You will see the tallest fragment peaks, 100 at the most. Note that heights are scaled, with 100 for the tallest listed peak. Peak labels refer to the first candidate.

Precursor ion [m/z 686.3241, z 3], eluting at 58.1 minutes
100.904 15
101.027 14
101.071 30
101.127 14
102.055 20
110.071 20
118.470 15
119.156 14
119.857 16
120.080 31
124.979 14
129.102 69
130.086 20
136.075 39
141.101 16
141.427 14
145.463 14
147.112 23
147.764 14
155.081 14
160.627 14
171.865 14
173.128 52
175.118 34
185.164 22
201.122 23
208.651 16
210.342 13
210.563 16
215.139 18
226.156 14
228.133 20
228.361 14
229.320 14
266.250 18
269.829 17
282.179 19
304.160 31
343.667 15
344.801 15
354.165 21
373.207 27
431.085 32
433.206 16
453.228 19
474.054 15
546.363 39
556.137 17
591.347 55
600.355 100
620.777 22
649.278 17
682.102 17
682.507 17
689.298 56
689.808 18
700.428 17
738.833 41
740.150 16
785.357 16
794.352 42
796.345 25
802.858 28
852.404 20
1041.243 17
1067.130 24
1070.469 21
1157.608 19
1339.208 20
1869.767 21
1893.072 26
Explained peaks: 175.118 y1; 304.160 y2; 433.206 y3; 649.278 y5; 796.345 y6; 620.777 y11²⁺; 689.298 y12²⁺; 738.833 y13²⁺; 802.858 y14²⁺; 852.404 y15²⁺; 354.165 b3; 453.228 b4; 794.352 y14-NH3²⁺; 101.071 immonium Q; 102.055 immonium E; 110.071 immonium H; 120.080 immonium F
Putative peptide: [Gln->pyro-Glu]-QEIVQVHGSGDKFTDEER
Conf.: high, 99%
Mods: cyclisation to pyroglutamate on the N-terminus | Error: +0.3 ppm | Matched intensity: 28% | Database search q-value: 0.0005 | Residues whose order the peaks leave open: Q1-I3, G8-K12, T14-D15

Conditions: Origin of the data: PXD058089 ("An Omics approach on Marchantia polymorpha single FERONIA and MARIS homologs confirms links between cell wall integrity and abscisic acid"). The sample was obtained from Marchantia polymorpha. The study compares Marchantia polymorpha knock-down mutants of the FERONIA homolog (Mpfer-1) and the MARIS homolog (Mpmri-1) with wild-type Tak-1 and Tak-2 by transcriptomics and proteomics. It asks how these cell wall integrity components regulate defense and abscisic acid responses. Recorded for this sample: run type: fraction series; material: thallus with rhizoids; pooled conditions: Tak-1, Tak-2, Mpfer-1, Mpmri-1; extract: strong cation exchange fractionation; fraction: SCX fraction 6. Cleaved with trypsin. Instrument used: Q Exactive Plus. Fragmentation used: HCD.